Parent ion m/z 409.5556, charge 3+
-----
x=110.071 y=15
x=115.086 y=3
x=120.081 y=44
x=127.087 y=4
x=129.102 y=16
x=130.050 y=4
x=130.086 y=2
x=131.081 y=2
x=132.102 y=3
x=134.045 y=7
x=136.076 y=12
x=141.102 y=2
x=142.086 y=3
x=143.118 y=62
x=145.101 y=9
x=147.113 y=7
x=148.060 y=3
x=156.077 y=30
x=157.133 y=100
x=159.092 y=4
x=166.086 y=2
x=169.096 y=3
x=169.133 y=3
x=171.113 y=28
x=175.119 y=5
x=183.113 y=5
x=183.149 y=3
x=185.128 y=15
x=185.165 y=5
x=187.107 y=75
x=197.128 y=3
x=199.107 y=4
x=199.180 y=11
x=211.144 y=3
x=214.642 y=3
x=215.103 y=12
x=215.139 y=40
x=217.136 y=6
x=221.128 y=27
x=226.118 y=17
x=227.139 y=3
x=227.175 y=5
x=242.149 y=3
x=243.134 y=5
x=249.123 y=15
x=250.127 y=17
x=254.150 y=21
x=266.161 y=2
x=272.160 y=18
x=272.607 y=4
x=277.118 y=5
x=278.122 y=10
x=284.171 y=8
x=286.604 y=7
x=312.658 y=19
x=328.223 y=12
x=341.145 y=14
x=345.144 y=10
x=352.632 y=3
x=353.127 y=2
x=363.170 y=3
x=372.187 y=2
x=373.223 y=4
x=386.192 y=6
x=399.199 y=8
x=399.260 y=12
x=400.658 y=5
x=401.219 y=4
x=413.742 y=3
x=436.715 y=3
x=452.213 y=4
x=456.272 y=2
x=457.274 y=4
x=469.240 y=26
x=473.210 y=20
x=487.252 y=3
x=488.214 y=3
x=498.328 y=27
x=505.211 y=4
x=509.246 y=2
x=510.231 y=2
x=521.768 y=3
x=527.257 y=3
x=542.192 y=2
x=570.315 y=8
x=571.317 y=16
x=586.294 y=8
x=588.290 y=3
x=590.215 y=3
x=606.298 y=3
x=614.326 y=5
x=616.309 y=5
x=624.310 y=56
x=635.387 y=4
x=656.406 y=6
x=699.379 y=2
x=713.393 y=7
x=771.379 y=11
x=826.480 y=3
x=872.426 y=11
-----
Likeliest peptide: AIGITFPQDKH
Chance of being right: 0.99
Runners-up: -
Elemental formula: C56H87N15O16; Theoretical neutral mass: 1225.6455 Da; Precursor error: -0.4 ppm; Matched intensity: 39%; Bond coverage: 9 of 10; Taxon: Bos taurus; Residues whose order the peaks leave open: A1-I2
Peak identities:
y1 156.077
y2 284.171
y3 399.199
y4 527.257
y5 624.310
y5(2+) 312.658
y6 771.379
y6(2+) 386.192
y7 872.426
y7(2+) 436.715
y9(2+) 521.768
b2 185.128
b3 242.149
y2-H2O 266.161
y4-H2O 509.246
y4-NH3 510.231
y5-H2O 606.298
a2 157.133
internal GIT-H2O 254.150
internal GIT 272.160
internal PQD 341.145
internal QDK 372.187
internal PQDK 469.240
internal FPQD 488.214
H immonium 110.071
F immonium 120.081
Apparently also in the isolation window: RNSDLLLLVDSHKK (4+), giving y1 147.113, b4 473.210, b5 586.294, y5 614.326, b6 699.379, y6 713.393, y7 826.480

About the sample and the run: Organism: Bos taurus. Limited proteolysis coupled to mass spectrometry (LiP-MS) was used to map structural changes in the rod cyclic nucleotide-gated channel when it binds calmodulin, directly in native bovine rod outer segment membranes. Membrane suspensions were incubated with increasing amounts of calmodulin (0-3 ug) and briefly digested with proteinase K (LiP), or mock-treated with water as trypsin-only controls, in quadruplicates. Sample conditions: material: rod outer segment membranes. Digestion of the proteins employed trypsin. Note that the data were acquired on Orbitrap Exploris 480 with HCD fragmentation.